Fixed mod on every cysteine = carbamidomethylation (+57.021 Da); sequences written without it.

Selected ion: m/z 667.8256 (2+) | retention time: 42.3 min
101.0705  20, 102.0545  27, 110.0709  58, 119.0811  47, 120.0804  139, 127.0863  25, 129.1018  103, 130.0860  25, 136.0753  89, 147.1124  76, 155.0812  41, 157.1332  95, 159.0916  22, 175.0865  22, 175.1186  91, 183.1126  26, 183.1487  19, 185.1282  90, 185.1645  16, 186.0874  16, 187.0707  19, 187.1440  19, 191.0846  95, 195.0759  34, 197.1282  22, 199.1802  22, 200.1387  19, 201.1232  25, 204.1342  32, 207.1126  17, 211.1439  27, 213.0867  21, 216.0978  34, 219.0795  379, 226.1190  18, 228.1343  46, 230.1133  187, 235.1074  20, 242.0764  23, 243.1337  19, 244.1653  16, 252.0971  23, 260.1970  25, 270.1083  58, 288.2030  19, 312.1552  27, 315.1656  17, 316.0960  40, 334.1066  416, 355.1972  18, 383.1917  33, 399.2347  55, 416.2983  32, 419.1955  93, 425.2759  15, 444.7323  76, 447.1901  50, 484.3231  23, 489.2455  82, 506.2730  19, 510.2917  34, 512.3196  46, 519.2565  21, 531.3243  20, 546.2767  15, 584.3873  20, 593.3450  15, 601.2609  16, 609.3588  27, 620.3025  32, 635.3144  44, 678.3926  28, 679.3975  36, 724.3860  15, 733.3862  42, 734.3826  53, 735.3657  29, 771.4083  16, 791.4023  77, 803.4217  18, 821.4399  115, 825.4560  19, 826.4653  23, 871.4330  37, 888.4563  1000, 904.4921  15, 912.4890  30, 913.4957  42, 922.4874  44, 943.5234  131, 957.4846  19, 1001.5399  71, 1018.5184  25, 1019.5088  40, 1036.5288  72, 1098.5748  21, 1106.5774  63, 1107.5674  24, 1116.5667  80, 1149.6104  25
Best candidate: M[Oxidation]ADIPGVEW[Dioxidation]IR 90%
Molecular formula: C58H91N15O19S | Theoretical neutral mass: 1333.6336 Da | Intensity explained: 52% | Backbone bonds with an ion: 9 of 10 | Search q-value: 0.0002 | Residues the ladder does not order: M1-A2
Fragment matches: 102.0545 (immonium E), 155.0812 (b2-CH4SO), 159.0916 (immonium W), 175.1186 (y1), 183.1487 (int. IP-CO), 187.0707 (int. AD), 191.0846 (a2), 211.1439 (int. IP), 219.0795 (b2), 270.1083 (b3-CH4SO), 288.2030 (y2), 316.0960 (b3-H2O), 334.1066 (b3), 383.1917 (b4-CH4SO), 419.1955 (a4), 444.7323 (y7^2), 447.1901 (b4), 489.2455 (y3-NH3), 506.2730 (y3), 601.2609 (b6), 635.3144 (y4), 734.3826 (y5), 791.4023 (y6), 871.4330 (y7-NH3), 888.4563 (y7), 1001.5399 (y8), 1116.5667 (y9)

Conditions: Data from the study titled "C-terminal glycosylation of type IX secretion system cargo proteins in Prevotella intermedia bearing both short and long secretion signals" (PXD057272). Organism: Prevotella intermedia ATCC 25611 = DSM 20706. Experimental condition: strain: ATCC 25611; medium: brain-heart infusion and tryptic soy broth with hemin, vitamin K and cysteine; time: 24 h growth. Proteins were cut into peptides with trypsin. The instrument in this experiment was Orbitrap Fusion Lumos.